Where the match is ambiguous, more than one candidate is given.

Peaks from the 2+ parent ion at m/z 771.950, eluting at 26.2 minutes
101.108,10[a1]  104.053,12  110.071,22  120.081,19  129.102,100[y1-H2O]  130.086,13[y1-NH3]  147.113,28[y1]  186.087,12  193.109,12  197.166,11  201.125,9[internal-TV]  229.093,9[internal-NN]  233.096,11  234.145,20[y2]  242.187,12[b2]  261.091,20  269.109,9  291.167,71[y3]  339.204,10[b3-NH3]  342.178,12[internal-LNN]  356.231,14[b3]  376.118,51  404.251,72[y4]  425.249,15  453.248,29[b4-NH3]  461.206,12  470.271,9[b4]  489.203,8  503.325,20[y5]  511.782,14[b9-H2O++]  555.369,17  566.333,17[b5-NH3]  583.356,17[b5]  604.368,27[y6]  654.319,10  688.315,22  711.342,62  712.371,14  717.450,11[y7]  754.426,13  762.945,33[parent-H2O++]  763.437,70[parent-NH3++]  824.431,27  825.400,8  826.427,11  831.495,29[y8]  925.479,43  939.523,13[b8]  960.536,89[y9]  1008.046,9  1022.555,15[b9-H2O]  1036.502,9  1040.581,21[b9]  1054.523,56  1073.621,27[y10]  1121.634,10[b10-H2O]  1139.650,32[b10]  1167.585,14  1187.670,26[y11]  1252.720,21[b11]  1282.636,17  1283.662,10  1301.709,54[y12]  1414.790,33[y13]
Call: KLNNIENLTVLGSK (almost certain)
Theoretical neutral mass: 1541.8777 Da
Explained intensity: 64%
Backbone bonds with an ion: 13 of 13
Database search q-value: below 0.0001
Protein match: Conserved archaeal protein, pyruvate oxidoreductase-associated (porE, Q6LX49)
Precursor neutral mass: 1541.885 Da
Residues whose order the peaks leave open: none

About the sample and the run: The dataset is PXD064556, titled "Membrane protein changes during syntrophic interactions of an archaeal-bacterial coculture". The study's record names Nitratidesulfovibrio vulgaris str. Hildenborough and Methanococcus maripaludis S2. Peptides were generated by digestion with trypsin. MS/MS on Orbitrap Exploris 480, fragmentation by HCD.